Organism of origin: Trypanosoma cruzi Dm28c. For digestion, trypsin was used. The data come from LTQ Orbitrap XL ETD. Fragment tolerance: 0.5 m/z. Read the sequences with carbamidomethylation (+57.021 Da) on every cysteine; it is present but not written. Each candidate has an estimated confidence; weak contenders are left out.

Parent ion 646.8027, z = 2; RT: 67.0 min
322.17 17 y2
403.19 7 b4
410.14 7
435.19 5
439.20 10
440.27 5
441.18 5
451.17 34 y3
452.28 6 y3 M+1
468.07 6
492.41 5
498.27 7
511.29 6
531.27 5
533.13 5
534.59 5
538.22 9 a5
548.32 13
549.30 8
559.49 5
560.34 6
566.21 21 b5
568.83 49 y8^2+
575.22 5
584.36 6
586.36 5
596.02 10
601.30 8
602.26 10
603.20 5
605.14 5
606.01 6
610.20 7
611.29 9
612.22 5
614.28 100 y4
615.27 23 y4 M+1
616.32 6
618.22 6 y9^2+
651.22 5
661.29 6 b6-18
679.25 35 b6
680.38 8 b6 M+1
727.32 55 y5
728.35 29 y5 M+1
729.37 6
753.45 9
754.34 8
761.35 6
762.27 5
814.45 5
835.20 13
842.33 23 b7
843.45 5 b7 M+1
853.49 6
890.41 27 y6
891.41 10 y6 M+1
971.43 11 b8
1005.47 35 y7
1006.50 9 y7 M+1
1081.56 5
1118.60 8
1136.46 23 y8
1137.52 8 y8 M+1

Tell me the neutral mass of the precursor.
It comes to 1291.591 Da, via (m/z − 1.00728) × 2.

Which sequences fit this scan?
GVMDYLYEFR, 99%

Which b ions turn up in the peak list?
b4, b5, b6, b7 and b8.